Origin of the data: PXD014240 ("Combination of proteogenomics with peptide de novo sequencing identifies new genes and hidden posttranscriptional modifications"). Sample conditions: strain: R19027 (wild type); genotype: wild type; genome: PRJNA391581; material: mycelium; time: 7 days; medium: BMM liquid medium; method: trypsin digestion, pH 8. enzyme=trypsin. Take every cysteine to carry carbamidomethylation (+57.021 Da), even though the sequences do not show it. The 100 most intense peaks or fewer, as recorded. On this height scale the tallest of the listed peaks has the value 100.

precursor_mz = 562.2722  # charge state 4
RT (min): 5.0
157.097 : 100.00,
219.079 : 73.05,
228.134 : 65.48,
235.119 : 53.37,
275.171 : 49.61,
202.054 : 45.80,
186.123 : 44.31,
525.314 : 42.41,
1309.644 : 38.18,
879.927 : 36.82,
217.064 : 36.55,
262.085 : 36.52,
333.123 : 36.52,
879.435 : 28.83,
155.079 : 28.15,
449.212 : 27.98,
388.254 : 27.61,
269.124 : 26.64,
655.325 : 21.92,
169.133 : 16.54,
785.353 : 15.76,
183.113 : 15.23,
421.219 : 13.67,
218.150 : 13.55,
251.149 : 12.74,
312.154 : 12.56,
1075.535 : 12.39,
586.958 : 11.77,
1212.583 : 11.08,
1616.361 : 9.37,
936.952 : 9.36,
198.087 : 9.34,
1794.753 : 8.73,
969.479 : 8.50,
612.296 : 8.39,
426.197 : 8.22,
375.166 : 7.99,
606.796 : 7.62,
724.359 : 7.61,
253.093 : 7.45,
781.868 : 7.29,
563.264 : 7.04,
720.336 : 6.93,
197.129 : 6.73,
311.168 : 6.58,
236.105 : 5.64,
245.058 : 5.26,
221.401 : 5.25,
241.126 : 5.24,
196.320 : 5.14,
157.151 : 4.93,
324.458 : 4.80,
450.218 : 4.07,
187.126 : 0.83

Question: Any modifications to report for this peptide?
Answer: Yes, it bears oxidation on M4.

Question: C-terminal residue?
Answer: Alanine, written A.

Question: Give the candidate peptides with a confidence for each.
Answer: GVAM[Oxidation]NPVDHPHGGGNHQHIGKA - confident

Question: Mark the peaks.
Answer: 157.097 b2, 218.150 y2, 228.134 b3, 275.171 y3, 311.168 b4-CH4SO, 312.154 int. PVD, 333.123 int. AM[Oxidation]N, 375.166 b4, 388.254 y4, 426.197 int. NPVD, 449.212 int. PVDH, 450.218 int. PVDH M+1, 525.314 y5, 606.796 y12++, 655.325 y13++, 879.435 y17++, 1075.535 y11, 1212.583 y12, 1309.644 y13

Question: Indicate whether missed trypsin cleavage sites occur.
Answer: Missed after K21; count 1.

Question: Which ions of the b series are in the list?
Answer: b2, b3 and b4.

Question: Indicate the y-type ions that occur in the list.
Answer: y2, y3, y4, y5, y11, y12, y13 and y17.